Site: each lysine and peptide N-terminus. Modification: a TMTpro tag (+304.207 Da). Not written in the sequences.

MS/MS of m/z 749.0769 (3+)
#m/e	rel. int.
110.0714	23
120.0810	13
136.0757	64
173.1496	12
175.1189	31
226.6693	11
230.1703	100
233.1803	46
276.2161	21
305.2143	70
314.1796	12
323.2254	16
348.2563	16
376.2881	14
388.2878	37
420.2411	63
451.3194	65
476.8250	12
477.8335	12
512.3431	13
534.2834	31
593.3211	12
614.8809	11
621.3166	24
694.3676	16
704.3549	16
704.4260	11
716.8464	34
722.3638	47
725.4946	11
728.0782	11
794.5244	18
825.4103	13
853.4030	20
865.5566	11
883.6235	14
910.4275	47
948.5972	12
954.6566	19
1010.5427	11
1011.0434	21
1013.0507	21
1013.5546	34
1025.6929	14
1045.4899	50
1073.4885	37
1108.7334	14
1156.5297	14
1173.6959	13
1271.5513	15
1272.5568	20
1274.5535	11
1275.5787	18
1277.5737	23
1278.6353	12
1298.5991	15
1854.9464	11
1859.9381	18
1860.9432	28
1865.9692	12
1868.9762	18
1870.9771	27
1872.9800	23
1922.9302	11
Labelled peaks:
| m/z | ion |
|---|---|
| 451.3194 | y1 +K |
| 883.6235 | y2 +K |
| 954.6566 | y3 +A |
| 477.8335 | y3(2+) |
| 1025.6929 | y4 +A |
| 420.2411 | b1 +D |
| 534.2834 | b2 +N |
| 621.3166 | b3 +S |
| 722.3638 | b4 +T |
| 853.4030 | b5 +M |
| 910.4275 | b6 +G |
| 1073.4885 | b7 +Y |
| 1108.7334 | y5-64 |
| 704.3549 | b4-18 |
| 1156.5297 | b8-64 |
| 1298.5991 | b10-64 |
| 593.3211 | a3 |
| 694.3676 | a4 |
| 825.4103 | a5 |
| 1045.4899 | a7 |
| 136.0757 | immonium Y |
| 305.2143 | cleaved tag |
Putative peptide: DNSTMGYM(ox)AAKK [99%]
Modified residues: oxidation on M8
Chemical formula: C78[13C]21H164N18[15N]6O29S2
Theoretical neutral mass: 2244.2064 Da
Error: +1.1 ppm
Intensity explained: 44%
Cleavages seen: 11 of 11
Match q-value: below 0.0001
Protein: Heat shock protein HSP 90-alpha (HSP90AA1, P07900)
Position in protein: 621-632
Species: Homo sapiens
Measured neutral mass: 2244.209 Da
Residues the ladder does not order: none

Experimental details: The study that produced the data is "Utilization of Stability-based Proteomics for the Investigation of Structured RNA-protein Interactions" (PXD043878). This one is from Homo sapiens. Experimental condition: strain: LNCaP; material: nuclear lysate. Peptides were generated by digestion with trypsin. These are HCD spectra acquired on Orbitrap Exploris 480.